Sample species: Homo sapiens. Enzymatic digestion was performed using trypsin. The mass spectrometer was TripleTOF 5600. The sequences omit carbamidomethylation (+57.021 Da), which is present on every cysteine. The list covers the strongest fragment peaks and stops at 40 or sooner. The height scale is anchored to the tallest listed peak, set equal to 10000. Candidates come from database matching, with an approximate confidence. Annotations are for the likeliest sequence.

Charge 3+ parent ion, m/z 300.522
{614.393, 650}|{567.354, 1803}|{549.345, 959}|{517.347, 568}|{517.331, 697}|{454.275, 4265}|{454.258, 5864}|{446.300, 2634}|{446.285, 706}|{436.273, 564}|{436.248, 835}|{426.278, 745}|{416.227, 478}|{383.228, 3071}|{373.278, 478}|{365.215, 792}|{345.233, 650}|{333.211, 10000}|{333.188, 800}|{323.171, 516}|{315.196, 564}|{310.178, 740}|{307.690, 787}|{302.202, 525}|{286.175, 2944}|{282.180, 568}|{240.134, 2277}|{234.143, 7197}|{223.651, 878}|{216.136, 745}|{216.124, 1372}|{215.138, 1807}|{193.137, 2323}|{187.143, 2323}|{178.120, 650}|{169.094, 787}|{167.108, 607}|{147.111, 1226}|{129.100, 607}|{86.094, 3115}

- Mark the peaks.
  - 147.111: y1 +K
- 234.143: y2 +S
- 333.211: y3 +V
- 167.108: y3++
- 446.300: y4 +L
- 223.651: y4++
- 517.331: y5 +A
- 614.393: y6 +P
- 307.690: y6++
- 215.138: b2 +TI
- 286.175: b3 +A
- 383.228: b4 +P
- 454.258: b5 +A
- 567.354: b6 +L
- 129.100: y1-H2O
- 216.136: y2-H2O
- 315.196: y3-H2O
- 365.215: b4-H2O
- 436.248: b5-H2O
- 549.345: b6-H2O
- 187.143: a2
- 169.094: internal-AP
- 240.134: internal-APA
- 282.180: internal-IAP
- 86.094: imm L/I

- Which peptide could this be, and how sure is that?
  TIAPALVSK, 99%